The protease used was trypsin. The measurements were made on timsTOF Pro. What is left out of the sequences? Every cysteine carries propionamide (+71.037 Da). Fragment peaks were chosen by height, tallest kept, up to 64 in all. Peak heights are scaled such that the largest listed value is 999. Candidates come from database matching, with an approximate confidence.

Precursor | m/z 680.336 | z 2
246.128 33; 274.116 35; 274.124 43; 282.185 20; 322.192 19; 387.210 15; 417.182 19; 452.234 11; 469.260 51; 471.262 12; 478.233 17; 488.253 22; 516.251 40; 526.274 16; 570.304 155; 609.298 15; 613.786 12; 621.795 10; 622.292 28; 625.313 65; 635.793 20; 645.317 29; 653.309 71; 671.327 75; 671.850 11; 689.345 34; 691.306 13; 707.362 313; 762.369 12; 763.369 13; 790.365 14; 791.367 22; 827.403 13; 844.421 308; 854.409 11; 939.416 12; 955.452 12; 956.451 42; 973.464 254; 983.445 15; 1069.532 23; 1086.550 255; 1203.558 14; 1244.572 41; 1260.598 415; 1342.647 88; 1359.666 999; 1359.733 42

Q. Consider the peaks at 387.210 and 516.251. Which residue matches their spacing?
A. The interval measures 129.041 and matches glutamate (E), residue mass 129.043.

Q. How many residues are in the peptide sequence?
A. It contains 10 residues.

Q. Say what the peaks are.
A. 1359.666 precursor; 1260.598 y9; 707.362 y5; 844.421 y6; 1086.550 y8; 973.464 y7; 570.304 y4; 671.327 precursor-H2O^2+; 653.309 b5; 625.313 a5; 469.260 y3; 274.124 b2; 956.451 y7-NH3; 516.251 b4; 689.345 y5-H2O; 246.128 a2; 622.292 y9-NH3^2+; 1069.532 y8-NH3; 488.253 a4; 417.182 internal-CIE; 322.192 y2; 478.233 y7-H2O^2+; 387.210 b3; 790.365 b6; 827.403 y6-NH3; 762.369 a6; 955.452 y7-H2O; 452.234 y3-NH3; 621.795 y9-H2O^2+

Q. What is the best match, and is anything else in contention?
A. VCIEHHTFFR (confidence 99%)